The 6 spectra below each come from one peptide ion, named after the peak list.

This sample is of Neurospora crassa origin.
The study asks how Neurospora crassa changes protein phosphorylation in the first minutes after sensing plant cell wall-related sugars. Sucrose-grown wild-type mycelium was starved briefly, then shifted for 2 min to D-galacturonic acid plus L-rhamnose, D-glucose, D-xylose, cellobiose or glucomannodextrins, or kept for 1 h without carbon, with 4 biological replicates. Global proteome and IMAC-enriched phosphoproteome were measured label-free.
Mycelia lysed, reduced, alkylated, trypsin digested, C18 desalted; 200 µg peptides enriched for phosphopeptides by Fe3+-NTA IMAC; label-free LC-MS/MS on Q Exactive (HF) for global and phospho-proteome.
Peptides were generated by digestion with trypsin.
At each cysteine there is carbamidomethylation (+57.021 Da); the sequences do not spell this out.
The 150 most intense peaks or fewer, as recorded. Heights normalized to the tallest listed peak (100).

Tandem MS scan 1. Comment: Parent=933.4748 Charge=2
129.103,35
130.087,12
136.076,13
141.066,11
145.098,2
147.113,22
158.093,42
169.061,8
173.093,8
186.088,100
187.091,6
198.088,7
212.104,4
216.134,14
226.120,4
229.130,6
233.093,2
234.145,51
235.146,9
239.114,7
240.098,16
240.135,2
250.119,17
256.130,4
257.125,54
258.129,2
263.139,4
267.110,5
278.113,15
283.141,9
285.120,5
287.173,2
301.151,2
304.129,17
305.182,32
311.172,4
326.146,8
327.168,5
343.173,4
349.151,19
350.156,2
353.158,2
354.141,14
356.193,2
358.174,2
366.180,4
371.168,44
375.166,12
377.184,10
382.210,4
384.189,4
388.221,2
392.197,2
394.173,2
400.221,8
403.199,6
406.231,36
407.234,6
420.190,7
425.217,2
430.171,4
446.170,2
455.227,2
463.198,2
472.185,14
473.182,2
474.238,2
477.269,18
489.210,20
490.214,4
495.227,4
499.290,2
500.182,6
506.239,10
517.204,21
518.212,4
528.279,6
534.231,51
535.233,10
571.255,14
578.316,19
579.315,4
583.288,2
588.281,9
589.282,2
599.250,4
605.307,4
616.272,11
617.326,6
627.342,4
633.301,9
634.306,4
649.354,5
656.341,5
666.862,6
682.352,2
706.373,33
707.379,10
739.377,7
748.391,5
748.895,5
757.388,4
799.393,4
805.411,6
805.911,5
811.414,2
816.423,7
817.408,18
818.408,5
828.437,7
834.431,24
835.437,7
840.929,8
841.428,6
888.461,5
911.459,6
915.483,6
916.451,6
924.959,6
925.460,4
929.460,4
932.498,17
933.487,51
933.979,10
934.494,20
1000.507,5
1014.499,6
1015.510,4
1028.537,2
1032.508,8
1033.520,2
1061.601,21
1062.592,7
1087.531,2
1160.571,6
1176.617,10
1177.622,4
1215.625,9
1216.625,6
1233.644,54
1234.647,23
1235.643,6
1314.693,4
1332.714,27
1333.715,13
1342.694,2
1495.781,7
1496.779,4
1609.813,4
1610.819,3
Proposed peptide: NAANYVGDKVQGATATASK (confidence 99%)
Chemical formula: C78H128N24O29 | Calculated monoisotopic mass: 1864.9279 Da | Mass error: +3.8 ppm | Explained intensity: 75% | Measured neutral mass: 1864.935 Da
Ion assignments: 129.103 y1-18, 130.087 y1-17, 136.076 imm Y, 145.098 int AT-28, 147.113 y1, 158.093 a2, 169.061 b2-17, 173.093 int AT, 186.088 b2, 187.091 b2 13C, 216.134 y2-18, 229.130 a3, 234.145 y2, 235.146 int YV-28, 239.114 b3-18, 240.098 b3-17, 250.119 int NY-28, 257.125 b3, 258.129 b3 13C, 263.139 int YV, 278.113 int NY, 287.173 y3-18, 301.151 int GDK, 305.182 y3, 343.173 a4, 349.151 int ANY, 350.156 int ANY 13C, 353.158 b4-18, 354.141 b4-17, 356.193 int VQGA, 358.174 int QGAT, 371.168 b4, 377.184 int NYV, 388.221 y4-18, 400.221 int VGDK, 406.231 y4, 407.234 y4 13C, 420.190 int AANY, 477.269 y5, 506.239 a5, 517.204 b5-17, 518.212 b5-17 13C, 534.231 b5, 535.233 b5 13C, 578.316 y6, 579.315 y6 13C, 605.307 a6, 616.272 b6-17, 617.326 y13(2+), 633.301 b6, 634.306 b6 13C, 649.354 y7, 666.862 y14(2+), 706.373 y8, 707.379 y8 13C, 748.391 y15(2+), 748.895 y15(2+) 13C, 805.411 y16(2+), 805.911 y16(2+) 13C, 816.423 y9-18, 817.408 y9-17, 818.408 y9-17 13C, 834.431 y9, 835.437 y9 13C, 840.929 y17(2+), 841.428 y17(2+) 13C, 915.483 y10-18, 924.959 p-17(2+), 925.460 p-17(2+) 13C, 1014.499 b10-18, 1015.510 b10-18 13C, 1032.508 b10, 1033.520 b10 13C, 1061.601 y11, 1160.571 b11, 1176.617 y12, 1177.622 y12 13C, 1215.625 y13-18, 1216.625 y13-18 13C, 1233.644 y13, 1234.647 y13 13C, 1235.643 y13 13C2, 1314.693 y14-18, 1332.714 y14, 1333.715 y14 13C, 1495.781 y15, 1496.779 y15 13C, 1609.813 y16, 1610.819 y16 13C

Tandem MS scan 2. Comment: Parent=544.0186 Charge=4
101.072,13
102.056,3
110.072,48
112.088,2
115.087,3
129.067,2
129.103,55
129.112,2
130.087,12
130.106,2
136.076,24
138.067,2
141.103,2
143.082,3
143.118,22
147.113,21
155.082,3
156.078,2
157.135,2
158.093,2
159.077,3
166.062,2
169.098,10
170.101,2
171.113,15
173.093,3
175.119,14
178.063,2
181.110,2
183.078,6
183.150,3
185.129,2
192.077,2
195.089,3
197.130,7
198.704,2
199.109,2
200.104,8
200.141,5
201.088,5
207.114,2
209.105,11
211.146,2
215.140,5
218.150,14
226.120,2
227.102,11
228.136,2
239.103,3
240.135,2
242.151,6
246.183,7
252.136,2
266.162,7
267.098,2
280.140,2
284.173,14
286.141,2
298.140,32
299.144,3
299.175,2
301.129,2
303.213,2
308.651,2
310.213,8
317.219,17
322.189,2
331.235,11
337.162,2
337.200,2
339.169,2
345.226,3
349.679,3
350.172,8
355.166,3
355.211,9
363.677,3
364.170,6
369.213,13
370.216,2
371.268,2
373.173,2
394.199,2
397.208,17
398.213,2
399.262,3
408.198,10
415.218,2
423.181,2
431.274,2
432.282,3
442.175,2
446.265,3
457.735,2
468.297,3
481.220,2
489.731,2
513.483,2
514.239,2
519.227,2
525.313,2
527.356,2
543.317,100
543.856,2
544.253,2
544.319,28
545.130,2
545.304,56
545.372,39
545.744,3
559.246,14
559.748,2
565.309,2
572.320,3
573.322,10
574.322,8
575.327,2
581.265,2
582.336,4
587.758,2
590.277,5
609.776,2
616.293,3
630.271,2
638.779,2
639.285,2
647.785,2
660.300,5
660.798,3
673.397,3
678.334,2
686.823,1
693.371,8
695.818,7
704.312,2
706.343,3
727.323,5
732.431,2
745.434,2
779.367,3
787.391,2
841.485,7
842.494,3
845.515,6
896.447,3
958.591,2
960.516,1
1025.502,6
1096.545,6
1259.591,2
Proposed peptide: VAQAGHAAAHYAEADQNLAHK (confidence 99%)
Chemical formula: C93H141N31O30 | Calculated monoisotopic mass: 2172.0461 Da | Mass error: -0.4 ppm | Explained intensity: 29% | Measured neutral mass: 2172.045 Da
Ion assignments: 101.072 imm Q, 102.056 imm E, 110.072 imm H, 129.103 y1-18, 130.087 y1-17, 130.106 y1-18 13C, 136.076 imm Y, 143.118 a2, 147.113 y1, 171.113 b2, 266.162 y2-18, 280.140 int HAA, 284.173 y2, 299.175 b3, 322.189 int LAH, 337.162 int AGHA, 337.200 y3-18, 355.211 y3, 457.735 b10(2+), 468.297 y4, 565.309 y5-17, 582.336 y5, 693.371 y6-17, 896.447 y8, 1025.502 y9, 1096.545 y10, 1259.591 y11

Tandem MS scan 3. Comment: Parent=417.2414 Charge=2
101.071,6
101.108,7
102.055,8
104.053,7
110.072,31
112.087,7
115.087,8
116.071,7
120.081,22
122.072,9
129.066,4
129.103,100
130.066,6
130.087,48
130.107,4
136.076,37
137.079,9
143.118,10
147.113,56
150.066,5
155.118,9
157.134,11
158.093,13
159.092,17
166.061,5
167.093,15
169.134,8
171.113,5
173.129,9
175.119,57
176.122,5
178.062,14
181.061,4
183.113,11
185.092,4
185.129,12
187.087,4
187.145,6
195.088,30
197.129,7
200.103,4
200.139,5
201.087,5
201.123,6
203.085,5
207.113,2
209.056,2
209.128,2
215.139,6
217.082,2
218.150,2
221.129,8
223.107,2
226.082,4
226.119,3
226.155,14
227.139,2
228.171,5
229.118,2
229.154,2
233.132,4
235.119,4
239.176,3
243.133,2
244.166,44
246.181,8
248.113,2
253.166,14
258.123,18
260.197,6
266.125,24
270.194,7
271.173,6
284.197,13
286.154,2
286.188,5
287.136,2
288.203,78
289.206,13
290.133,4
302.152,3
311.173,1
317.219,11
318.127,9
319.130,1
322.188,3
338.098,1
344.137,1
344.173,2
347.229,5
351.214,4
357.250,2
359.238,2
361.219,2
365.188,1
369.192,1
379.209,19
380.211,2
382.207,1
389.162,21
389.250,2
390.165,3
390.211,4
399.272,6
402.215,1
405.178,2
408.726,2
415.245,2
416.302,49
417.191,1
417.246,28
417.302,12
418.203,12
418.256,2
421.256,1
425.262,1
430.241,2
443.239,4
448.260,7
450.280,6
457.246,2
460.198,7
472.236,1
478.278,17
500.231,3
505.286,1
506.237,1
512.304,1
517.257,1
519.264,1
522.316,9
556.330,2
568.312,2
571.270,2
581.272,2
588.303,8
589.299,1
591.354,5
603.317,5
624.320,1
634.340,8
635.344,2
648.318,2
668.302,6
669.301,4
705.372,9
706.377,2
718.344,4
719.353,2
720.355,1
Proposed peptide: KAWMAVK (confidence 90%)
Chemical formula: C39H64N10O8S | Calculated monoisotopic mass: 832.4629 Da | Mass error: +6.4 ppm | Explained intensity: 25% | Measured neutral mass: 832.468 Da
Ion assignments: 101.108 a1, 104.053 imm M, 129.103 y1-18, 130.087 y1-17, 130.107 y1-18 13C, 147.113 y1, 159.092 imm W, 183.113 b2-17, 200.139 b2, 228.171 y2-18, 229.154 y2-17, 246.181 y2, 317.219 y3, 369.192 b3-17, 408.726 p-17(2+), 448.260 y4, 500.231 b4-17, 517.257 b4, 571.270 b5-17, 588.303 b5, 634.340 y5, 635.344 y5 13C, 705.372 y6, 706.377 y6 13C

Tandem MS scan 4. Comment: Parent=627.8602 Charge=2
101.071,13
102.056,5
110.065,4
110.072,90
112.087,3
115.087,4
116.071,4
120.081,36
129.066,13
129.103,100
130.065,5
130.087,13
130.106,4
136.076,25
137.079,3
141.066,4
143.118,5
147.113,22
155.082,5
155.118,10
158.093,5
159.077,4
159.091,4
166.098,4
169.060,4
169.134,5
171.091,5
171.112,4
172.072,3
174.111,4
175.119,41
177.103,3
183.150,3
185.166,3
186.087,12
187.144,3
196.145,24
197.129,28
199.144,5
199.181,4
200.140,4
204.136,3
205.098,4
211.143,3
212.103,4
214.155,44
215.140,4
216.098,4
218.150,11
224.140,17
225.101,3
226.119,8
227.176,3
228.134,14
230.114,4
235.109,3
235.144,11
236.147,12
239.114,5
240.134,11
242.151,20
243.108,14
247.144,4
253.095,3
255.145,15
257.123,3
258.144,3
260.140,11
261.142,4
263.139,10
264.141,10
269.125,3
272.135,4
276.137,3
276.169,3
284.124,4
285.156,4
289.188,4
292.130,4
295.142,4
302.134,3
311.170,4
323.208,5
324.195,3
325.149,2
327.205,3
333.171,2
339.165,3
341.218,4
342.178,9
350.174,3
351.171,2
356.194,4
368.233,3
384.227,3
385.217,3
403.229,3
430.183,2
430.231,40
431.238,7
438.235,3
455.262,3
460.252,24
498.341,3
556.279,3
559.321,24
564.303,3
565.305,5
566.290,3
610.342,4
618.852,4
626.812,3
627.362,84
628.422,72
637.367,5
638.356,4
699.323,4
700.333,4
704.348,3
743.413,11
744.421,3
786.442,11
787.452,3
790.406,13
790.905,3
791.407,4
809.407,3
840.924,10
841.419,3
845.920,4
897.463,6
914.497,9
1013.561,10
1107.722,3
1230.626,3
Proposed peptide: QIVQNIVGNAAK (confidence 99%)
Chemical formula: C54H95N17O17 | Calculated monoisotopic mass: 1253.7092 Da | Mass error: -2.7 ppm | Explained intensity: 31% | Measured neutral mass: 1253.706 Da
Ion assignments: 101.071 a1, 129.103 y1-18, 130.087 y1-17, 130.106 y1-18 13C, 147.113 y1, 200.140 y2-18, 214.155 a2, 218.150 y2, 224.140 b2-18, 242.151 b2, 243.108 int GNA, 257.123 int NAA, 289.188 y3, 323.208 b3-18, 324.195 b3-17, 327.205 int NIV, 341.218 b3, 342.178 int VQN, 356.194 int QNI, 384.227 int NIVG, 385.217 y8-17(2+), 403.229 y4, 455.262 int IVQN, 460.252 y5, 559.321 y6, 565.305 b5-18, 566.290 b5-17, 618.852 p-18(2+), 786.442 y8, 787.452 y8 13C, 914.497 y9, 1013.561 y10

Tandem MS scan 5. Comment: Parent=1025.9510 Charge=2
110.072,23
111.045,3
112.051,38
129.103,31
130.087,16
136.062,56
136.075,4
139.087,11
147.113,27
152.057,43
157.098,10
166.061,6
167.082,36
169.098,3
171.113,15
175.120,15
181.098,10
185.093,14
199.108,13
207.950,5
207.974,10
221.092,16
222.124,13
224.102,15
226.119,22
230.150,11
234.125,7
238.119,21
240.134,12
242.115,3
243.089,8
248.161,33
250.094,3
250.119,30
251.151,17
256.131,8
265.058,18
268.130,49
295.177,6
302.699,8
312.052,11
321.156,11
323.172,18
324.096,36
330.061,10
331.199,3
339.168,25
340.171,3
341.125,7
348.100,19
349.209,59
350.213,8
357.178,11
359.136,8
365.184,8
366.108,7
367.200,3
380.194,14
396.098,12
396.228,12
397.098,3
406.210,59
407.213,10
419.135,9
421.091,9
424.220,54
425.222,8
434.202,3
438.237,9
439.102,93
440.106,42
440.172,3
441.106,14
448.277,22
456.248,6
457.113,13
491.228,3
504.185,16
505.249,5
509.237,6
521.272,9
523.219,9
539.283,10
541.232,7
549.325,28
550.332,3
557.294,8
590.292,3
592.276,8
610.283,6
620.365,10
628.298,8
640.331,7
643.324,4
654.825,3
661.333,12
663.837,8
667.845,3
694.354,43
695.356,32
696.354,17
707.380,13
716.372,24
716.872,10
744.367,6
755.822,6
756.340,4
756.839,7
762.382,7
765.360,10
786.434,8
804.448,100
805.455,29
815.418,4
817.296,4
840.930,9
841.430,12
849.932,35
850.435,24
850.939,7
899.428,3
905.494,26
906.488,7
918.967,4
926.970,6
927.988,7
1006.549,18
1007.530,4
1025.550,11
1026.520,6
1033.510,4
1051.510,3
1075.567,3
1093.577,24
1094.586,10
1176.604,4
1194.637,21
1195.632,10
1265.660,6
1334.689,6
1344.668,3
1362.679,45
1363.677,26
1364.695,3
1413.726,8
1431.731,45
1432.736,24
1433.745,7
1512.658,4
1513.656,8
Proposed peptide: GVS[+79.9663]PTPS[+79.9663]ATSTTPSATVTTK (confidence 98%)
Chemical formula: C79H137N21O38P2 | Calculated monoisotopic mass: 2049.8909 Da | Mass error: -1.7 ppm | Explained intensity: 38% | Measured neutral mass: 2049.887 Da
Ion assignments: 129.103 a2, 130.087 y1-17, 139.087 b2-18, 147.113 y1, 157.098 b2, 226.119 b3-98, 230.150 y2-18, 238.119 int PSA-18, 248.161 y2, 256.131 int PSA, 323.172 b4-98, 324.096 b3, 331.199 y3-18, 349.209 y3, 350.213 y3 13C, 357.178 int TPSA, 366.108 int S[+79.9663]PT, 424.220 b5-98, 425.222 b5-98 13C, 448.277 y4, 456.248 int PSATV, 504.185 b5-18, 521.272 b6-98, 549.325 y5, 550.332 y5 13C, 557.294 int PSATVT, 620.365 y6, 667.845 y14-98(2+), 716.372 y15-98(2+), 716.872 y15-98(2+) 13C, 765.360 y15(2+), 786.434 y8-18, 804.448 y8, 805.455 y8 13C, 815.418 y17-98(2+), 905.494 y9, 1006.549 y10, 1075.567 y11-18, 1093.577 y11, 1094.586 y11 13C, 1176.604 y12-18, 1265.660 y13, 1334.689 y14-98, 1431.731 y15-98, 1432.736 y15-98 13C, 1433.745 y15-98 13C2

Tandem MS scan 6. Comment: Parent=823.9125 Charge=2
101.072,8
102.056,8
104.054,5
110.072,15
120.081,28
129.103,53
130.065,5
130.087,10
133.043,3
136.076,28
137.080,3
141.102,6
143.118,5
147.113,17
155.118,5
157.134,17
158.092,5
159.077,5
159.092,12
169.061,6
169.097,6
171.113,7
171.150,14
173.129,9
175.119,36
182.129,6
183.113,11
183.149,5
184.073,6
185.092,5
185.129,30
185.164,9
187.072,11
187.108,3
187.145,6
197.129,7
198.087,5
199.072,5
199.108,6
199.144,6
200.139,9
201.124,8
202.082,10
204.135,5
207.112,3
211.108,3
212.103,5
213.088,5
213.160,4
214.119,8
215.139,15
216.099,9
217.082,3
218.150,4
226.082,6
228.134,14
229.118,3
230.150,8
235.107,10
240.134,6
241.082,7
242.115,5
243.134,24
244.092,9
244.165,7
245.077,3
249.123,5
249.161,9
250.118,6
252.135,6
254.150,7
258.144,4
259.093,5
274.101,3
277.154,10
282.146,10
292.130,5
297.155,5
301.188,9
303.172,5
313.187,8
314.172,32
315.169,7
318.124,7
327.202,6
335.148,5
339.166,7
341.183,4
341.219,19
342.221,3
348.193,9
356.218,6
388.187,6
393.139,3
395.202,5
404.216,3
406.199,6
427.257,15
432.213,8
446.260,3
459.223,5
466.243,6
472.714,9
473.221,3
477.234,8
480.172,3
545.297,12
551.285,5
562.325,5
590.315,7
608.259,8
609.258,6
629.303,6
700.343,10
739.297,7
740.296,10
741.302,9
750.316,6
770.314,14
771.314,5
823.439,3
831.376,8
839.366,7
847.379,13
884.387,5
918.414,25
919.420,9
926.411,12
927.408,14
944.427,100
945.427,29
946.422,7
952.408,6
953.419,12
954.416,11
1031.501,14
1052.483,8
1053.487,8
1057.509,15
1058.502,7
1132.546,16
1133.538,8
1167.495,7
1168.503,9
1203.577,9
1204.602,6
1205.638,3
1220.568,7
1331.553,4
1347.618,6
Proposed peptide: ALELYIPPGSMQGDR (confidence 99%)
Chemical formula: C72H115N19O23S | Calculated monoisotopic mass: 1645.8134 Da | Mass error: -1.8 ppm | Explained intensity: 32% | Measured neutral mass: 1645.810 Da
Ion assignments: 101.072 imm Q, 102.056 imm E, 104.054 imm M, 136.076 imm Y, 137.080 imm Y 13C, 157.134 a2, 158.092 y1-17, 175.119 y1, 185.129 b2, 242.115 int PGS, 252.135 int PPG, 314.172 b3, 339.166 int PPGS, 356.218 int LEL, 388.187 int ELY-18, 406.199 int ELY, 427.257 b4, 472.714 y9(2+), 562.325 a5, 590.315 b5, 750.316 y7, 847.379 y8, 926.411 y9-18, 927.408 y9-17, 944.427 y9, 945.427 y9 13C, 946.422 y9 13C2, 1057.509 y10, 1220.568 y11